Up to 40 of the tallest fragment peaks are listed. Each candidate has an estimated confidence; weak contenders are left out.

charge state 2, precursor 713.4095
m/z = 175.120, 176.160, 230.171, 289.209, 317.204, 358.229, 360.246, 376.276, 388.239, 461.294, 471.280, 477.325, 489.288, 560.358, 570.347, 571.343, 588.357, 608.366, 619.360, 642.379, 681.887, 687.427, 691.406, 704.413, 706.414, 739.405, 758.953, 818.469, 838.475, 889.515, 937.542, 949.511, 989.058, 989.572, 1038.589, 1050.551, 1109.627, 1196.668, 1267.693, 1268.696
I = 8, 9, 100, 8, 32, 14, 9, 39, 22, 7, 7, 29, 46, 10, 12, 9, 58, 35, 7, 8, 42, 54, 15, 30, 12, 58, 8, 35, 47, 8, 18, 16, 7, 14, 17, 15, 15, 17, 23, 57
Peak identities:
y1 +K[TMT6plex]	376.276
y2 +T	477.325
y3 +M	608.366
y4 +M	739.405
y5 +V	838.475
y6 +V	937.542
y7 +T	1038.589
y8 +A	1109.627
b1 +[TMT6plex]-S	317.204
b2 +A	388.239
b3 +T	489.288
b4 +V	588.357
b5 +V	687.427
b6 +M	818.469
b7 +M	949.511
b8 +T	1050.551
b3-H2O	471.280
b4-H2O	570.347
a1	289.209
a2	360.246
a3	461.294
a4	560.358
prec-H2O(2+)	704.413
tag ion	230.171
Sequence: [TMT6plex]-SATVVMMTK[TMT6plex]
Probability correct: 99%
Not ruled out: none
Molecular formula: C56[13C]8H114N12[15N]2O17S2 | Calculated mass: 1424.8137 Da | Explained intensity: 73% | Backbone bonds with an ion: 8 of 8 | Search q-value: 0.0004 | Precursor neutral mass: 1424.804 Da | Stretches of unproven order: none

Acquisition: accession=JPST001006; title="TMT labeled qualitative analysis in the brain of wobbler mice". Sampled organism(s): Mus musculus. Protease for the digest: trypsin. The measurements were made on Q Exactive.